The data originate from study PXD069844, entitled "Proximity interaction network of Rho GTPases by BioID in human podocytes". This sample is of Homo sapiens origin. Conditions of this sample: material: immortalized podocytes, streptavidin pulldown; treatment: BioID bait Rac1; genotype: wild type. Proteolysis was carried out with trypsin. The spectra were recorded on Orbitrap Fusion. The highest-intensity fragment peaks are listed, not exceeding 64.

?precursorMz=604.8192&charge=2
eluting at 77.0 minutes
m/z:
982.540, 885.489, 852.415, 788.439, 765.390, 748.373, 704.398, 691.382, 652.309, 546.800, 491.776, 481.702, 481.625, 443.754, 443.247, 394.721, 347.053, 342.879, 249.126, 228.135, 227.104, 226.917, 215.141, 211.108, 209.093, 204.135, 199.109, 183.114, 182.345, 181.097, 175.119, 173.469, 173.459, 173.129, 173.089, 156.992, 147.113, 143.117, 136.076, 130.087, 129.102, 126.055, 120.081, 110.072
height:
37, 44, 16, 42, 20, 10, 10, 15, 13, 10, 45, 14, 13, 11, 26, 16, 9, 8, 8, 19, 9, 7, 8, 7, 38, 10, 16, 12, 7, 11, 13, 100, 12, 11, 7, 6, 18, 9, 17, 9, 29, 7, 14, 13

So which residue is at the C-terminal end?
K (lysine).

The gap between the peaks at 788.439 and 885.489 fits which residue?
Observed 97.050, residue mass 97.053, matched to proline (P).

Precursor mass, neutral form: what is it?
Taking the proton mass 1.00728 off the m/z and then multiplying by 2 gives 1207.624 Da.

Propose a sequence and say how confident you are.
EPPPPPFSVNK
Match confidence: 0.99

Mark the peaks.
imm. F: 120.081
y1-18: 129.102
y1-17: 130.087
y1: 147.113
a2: 199.109
b2-18: 209.093
b2: 227.104
y7^2: 394.721
y8^2: 443.247
y9^2: 491.776
y6: 691.382
y7: 788.439
y8: 885.489
y9: 982.540